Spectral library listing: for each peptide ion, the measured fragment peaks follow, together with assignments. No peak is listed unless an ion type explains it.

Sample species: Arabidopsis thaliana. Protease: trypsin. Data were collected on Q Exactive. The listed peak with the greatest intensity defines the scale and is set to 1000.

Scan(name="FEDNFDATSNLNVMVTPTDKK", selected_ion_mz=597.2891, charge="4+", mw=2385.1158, mz=[392.146, 415.182, 429.209, 444.226, 478.195, 506.182, 588.343, 625.263, 653.254, 671.374, 680.377, 689.387, 723.888, 768.288, 774.419, 788.453, 822.304, 919.496, 1018.567, 1115.583, 1132.604], intensity=[101, 76, 44, 135, 80, 307, 718, 52, 252, 90, 124, 567, 314, 243, 214, 559, 68, 1000, 338, 147, 606], assignment=["b3", "int(TPTD)", "int(SNLN)", "int(NVMV)", "a4", "b4", "y5", "a5", "b5", "y6-H2O", "y12 2+", "y6", "y13 2+", "b6", "y14 2+", "y7", "b7-NH3", "y8", "y9", "y10-NH3", "y10"])
Assignment confidence: 0.99